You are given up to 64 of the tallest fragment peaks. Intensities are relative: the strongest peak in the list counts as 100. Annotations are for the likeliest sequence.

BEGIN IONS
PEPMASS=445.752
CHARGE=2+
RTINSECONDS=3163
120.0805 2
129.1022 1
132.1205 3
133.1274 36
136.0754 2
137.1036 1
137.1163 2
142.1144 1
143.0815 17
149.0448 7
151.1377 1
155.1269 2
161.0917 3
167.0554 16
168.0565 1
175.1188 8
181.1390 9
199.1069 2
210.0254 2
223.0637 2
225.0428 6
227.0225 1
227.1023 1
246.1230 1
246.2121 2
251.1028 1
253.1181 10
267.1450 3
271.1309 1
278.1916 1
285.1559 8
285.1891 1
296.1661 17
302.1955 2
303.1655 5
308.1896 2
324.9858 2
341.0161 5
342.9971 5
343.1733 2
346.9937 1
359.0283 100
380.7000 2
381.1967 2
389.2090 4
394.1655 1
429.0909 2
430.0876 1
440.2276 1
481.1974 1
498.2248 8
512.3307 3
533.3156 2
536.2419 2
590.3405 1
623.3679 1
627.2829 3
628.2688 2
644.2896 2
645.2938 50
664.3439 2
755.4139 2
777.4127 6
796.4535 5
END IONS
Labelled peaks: [(645.2938, "y5"), (296.1661, "y2"), (181.1390, "y1"), (498.2248, "y4"), (777.4127, "y6"), (389.2090, "y6^2"), (627.2829, "y5-H2O"), (380.7000, "y6-NH3^2"), (120.0805, "imm. F"), (246.2121, "b2"), (628.2688, "y5-NH3"), (394.1655, "y3-NH3"), (481.1974, "y4-NH3")]
Leading candidate: IK(+4)FSDDR(+6), probability 99%
PTMs: a SILAC label on K2 and a heavy SILAC label on R7; Elemental formula: C32[13C]6H57[2H]4N11O13; Bonds covered: 5 of 6; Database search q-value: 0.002; Protein match: Putative RNA-binding protein Luc7-like 2 (LUC7L2, Q9Y383); Protein positions: 28-34; Measured neutral mass: 889.489 Da

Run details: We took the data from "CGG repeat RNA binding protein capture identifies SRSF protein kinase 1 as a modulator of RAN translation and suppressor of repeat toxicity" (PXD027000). The sample material stems from Homo sapiens. The sample: strain: HEK293T; material: cells; extract: FLAG pull-down of PP7-tagged RNA. Digestion protease: trypsin. Acquired on Orbitrap Fusion with HCD.